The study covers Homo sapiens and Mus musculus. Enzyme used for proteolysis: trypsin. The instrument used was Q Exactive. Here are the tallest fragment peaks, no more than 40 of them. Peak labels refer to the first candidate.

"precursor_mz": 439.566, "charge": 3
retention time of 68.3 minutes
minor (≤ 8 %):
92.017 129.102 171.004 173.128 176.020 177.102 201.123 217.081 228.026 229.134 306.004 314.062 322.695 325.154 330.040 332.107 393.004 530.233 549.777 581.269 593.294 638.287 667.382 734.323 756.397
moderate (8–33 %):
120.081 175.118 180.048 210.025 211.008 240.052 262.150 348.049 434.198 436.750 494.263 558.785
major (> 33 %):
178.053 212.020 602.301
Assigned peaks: {"a2": 173.128, "y1": 175.118, "b2": 201.123, "y5(2+)": 322.695, "int SED": 332.107, "y7(2+)": 436.750, "y8(2+)": 494.263, "y9-18(2+)": 549.777, "y9(2+)": 558.785, "y10-18(2+)": 593.294, "y10(2+)": 602.301, "y6-17": 756.397}
Proposed sequence: ISEDVEERLAR, 0.99
PTMs: none
Elemental formula: C54H93N17O21
Calculated mass: 1315.6732 Da
Share of listed intensity explained: 31%
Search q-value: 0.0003
Neutral mass: 1315.676 Da